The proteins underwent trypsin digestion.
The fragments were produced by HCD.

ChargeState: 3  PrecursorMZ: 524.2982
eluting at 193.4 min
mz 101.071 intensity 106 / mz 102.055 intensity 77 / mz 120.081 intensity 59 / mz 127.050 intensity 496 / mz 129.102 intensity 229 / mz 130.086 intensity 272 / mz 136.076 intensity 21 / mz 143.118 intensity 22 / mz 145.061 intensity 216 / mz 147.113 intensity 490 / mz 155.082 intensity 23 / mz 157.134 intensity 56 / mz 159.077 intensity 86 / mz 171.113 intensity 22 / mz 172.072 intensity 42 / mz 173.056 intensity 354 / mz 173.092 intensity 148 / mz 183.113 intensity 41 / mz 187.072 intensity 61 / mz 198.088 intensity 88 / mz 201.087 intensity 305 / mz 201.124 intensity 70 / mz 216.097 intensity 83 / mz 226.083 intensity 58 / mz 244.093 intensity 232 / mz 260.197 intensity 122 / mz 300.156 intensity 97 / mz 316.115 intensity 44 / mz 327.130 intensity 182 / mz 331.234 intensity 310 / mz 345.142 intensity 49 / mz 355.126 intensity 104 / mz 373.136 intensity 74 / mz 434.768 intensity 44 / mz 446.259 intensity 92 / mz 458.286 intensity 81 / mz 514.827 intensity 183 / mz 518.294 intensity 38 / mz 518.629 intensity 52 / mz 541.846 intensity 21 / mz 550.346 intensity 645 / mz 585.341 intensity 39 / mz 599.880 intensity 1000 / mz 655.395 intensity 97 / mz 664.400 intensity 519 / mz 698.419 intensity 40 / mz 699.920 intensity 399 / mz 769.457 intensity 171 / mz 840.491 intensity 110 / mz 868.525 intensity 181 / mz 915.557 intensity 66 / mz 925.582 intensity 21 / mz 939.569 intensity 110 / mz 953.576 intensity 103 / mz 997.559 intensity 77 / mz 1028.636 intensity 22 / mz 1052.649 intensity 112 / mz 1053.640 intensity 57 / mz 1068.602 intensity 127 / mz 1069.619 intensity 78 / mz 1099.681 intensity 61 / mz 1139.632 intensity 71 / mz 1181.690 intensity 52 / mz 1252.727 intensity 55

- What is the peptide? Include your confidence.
  GDAEVAITRLVDALK
Confidence: firm

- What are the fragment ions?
  immonium E (102.055) | y1-H2O (129.102) | y1-NH3 (130.086) | int. VA-CO (143.118) | a2 (145.061) | y1 (147.113) | int. DA-CO (159.077) | int. VA (171.113) | b2 (173.056) | int. AE-CO (173.092) | int. DA (187.072) | int. AE (201.087) | a3 (216.097) | b3-H2O (226.083) | b3 (244.093) | y2 (260.197) | int. AEV (300.156) | int. DAE (316.115) | y3 (331.234) | a4 (345.142) | b4-H2O (355.126) | b4 (373.136) | y4 (446.259) | y8++ (458.286) | y9++ (514.827) | p-H2O+++ (518.294) | p-H2O+++ iso1 (518.629) | y10++ (550.346) | y11++ (599.880) | y12-H2O++ (655.395) | y12++ (664.400) | y13++ (699.920) | y8 (915.557) | y10 (1099.681)

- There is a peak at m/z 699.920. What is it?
  m/z 699.920 represents y13++, namely the last 13 residues (AEVAITRLVDALK), charge 2+.

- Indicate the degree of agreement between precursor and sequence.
  That is an error of +0.1 ppm, since the calculated m/z is 524.2982.

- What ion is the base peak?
  The ion observed at m/z 599.880 is y11++. It represents the last 11 residues (VAITRLVDALK), charge 2+.

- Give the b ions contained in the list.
  b2, b3 and b4.